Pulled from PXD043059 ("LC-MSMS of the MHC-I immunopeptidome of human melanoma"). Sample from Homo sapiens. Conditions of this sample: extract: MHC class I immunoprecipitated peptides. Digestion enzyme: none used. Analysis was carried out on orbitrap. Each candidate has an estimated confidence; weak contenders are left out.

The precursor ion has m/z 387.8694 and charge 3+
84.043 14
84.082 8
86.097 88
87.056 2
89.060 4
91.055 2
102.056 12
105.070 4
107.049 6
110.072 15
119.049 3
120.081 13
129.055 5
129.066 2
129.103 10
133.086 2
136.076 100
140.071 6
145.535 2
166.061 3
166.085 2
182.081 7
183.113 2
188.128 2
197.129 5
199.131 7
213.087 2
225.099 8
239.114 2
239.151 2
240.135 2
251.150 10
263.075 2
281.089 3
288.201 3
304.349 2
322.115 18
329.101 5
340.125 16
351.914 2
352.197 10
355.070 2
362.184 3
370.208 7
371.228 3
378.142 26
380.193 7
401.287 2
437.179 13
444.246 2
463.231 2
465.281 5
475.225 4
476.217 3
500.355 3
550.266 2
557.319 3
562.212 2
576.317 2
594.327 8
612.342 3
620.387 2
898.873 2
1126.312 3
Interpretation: SHDPLELHTI
Chance of being right: 0.98
Elemental formula: C51H80N14O17
Calculated mass: 1160.5826 Da
Explained intensity: 44%
Species: Homo sapiens
Measured neutral mass: 1160.586 Da
Order taken from the database: S1-H2, E6-L7, H8-I10
Peak identities: immonium E-H2O = 84.04, immonium L/I = 86.10, immonium E = 102.06, immonium H = 110.07, b_2 = 225.10, b_3-H2O = 322.12, b_3 = 340.13, y_3-H2O = 352.20, internal ELH-H2O = 362.18, y_3 = 370.21, internal ELH = 380.19, b_4 = 437.18, internal HDPL = 463.23, y_4-H2O = 465.28, b_5 = 550.27, y_5-H2O = 594.33, y_5 = 612.34